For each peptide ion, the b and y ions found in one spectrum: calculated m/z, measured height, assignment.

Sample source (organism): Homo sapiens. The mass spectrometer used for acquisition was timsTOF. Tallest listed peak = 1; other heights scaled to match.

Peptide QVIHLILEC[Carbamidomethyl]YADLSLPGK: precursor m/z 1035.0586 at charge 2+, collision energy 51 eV
[301.187, 0.622] [y3]
[414.271, 0.415] [y4]
[478.277, 0.378] [b4]
[501.303, 0.600] [y5]
[591.361, 0.170] [b5]
[614.387, 0.067] [y6]
[704.445, 1.000] [b6]
[817.529, 0.519] [b7]
[946.572, 0.089] [b8]
[963.515, 0.363] [y9]
[1252.588, 0.081] [y11]
[1655.846, 0.341] [b14]

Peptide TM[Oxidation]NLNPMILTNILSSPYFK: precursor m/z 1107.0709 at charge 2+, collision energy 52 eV
[363.133, 1.000] [b3]
[476.217, 0.192] [b4]
[554.297, 0.496] [y4]
[590.260, 0.704] [b5]
[841.445, 0.512] [y7]
[931.438, 0.608] [b8]
[1044.522, 0.072] [b9]
[1068.572, 0.216] [y9]
[1169.620, 0.680] [y10]
[1623.881, 0.296] [y14]

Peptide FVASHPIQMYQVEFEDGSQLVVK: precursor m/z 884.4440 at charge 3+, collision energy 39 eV
[440.737, 0.913] [b8++]
[458.334, 0.423] [y4]
[542.272, 0.562] [b5]
[651.819, 0.847] [b11++]
[673.424, 0.299] [y6]
[730.446, 0.715] [y7]
[765.874, 0.577] [b13++]
[820.912, 0.613] [y14++]
[845.473, 0.518] [y8]
[880.468, 0.380] [b8]
[886.432, 0.095] [y15++]
[974.515, 0.584] [y9]
[1055.530, 1.000] [y18++]
[1174.571, 0.431] [b10]
[1203.094, 0.431] [y21++]
[1250.626, 0.277] [y11]
[1253.110, 0.365] [b22++]
[1302.630, 0.307] [b11]
[1349.695, 0.139] [y12]
[1530.741, 0.109] [b13]

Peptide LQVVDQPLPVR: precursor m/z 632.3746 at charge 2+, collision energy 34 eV
[242.150, 0.352] [b2]
[341.218, 0.313] [b3]
[371.240, 0.346] [y3]
[440.287, 0.170] [b4]
[484.324, 0.145] [y4]
[555.314, 0.064] [b5]
[581.377, 1.000] [y5]
[683.372, 0.141] [b6]
[709.436, 0.333] [y6]
[780.425, 0.048] [b7]
[824.462, 0.516] [y7]
[893.509, 0.103] [b8]
[923.531, 0.873] [y8]
[1022.599, 0.480] [y9]
[1150.658, 0.077] [y10]

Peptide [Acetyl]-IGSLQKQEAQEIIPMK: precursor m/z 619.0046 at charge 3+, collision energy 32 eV
[601.374, 0.317] [y5]
[627.820, 0.655] [b11++]
[684.362, 0.489] [b12++]
[730.417, 0.302] [y6]
[740.904, 0.216] [b13++]
[797.452, 1.000] [b7]
[858.475, 0.425] [y7]
[997.531, 0.798] [b9]